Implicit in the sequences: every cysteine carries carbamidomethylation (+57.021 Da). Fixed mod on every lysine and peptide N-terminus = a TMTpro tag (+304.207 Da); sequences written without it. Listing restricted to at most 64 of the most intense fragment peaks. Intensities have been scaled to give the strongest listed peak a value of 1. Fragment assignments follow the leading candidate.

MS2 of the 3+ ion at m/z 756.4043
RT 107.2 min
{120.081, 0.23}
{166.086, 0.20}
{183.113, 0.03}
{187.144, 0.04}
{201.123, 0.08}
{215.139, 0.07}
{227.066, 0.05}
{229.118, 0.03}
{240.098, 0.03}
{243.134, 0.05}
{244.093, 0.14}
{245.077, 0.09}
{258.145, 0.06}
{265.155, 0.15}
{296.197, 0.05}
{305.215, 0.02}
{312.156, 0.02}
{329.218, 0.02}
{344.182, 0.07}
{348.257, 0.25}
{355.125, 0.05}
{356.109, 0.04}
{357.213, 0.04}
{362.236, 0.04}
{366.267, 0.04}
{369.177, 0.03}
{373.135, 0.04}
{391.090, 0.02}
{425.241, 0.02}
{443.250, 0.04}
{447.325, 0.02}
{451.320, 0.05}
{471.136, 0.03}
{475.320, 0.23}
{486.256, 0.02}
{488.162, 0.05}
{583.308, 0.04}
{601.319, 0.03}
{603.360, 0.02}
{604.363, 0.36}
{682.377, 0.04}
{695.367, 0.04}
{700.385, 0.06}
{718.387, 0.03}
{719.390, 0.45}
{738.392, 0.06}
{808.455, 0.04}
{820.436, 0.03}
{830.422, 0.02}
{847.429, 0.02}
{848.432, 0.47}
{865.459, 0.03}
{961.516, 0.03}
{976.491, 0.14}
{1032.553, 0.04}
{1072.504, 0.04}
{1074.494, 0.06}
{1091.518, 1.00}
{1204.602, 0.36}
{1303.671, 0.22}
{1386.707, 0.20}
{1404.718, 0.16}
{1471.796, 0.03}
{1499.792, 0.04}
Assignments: 166.086 is y1+; 265.155 is y2+; 362.236 is b1+; 475.320 is b2+; 604.363 is b3+; 719.390 is b4+; 848.432 is b5+; 976.491 is b6+; 1091.518 is b7+; 1204.602 is b8+; 1303.671 is b9+; 1404.718 is b10+; 830.422 is b5-H2O+; 1074.494 is b7-NH3+; 1386.707 is b10-H2O+; 1499.792 is b11-H2O+; 447.325 is a2+; 820.436 is a5+; 183.113 is int. VT-H2O; 187.144 is int. TL-CO; 201.123 is int. VT; 215.139 is int. TL; 227.066 is int. ED-H2O; 229.118 is int. DL; 243.134 is int. IE; 244.093 is int. QD; 245.077 is int. ED; 258.145 is int. VTG; 344.182 is int. TLE; 355.125 is int. DEQ-H2O; 357.213 is int. VTGV; 373.135 is int. DEQ; 443.250 is int. VTLE; 488.162 is int. DEQD; 120.081 is F immonium; 305.215 is tag ion
Interpretation: GIEDEQDLVTLEVTGVVF
ID confidence: 99%
Precursor mass error: +0.3 ppm
Cleavages seen: 12 of 17
Taxon: Rattus norvegicus
Precursor neutral mass: 2266.191 Da
Cleavage: one end was not made by the enzyme

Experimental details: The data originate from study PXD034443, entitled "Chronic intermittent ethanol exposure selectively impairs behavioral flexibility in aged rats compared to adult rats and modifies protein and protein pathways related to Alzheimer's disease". The material is from Rattus norvegicus. Experimental condition: material: hippocampus; time: young adult (8 weeks old at start); tmt mix: ethanol gavage and water gavage rats; fraction: 14. The digest was prepared with trypsin. The instrument used was Q Exactive HF.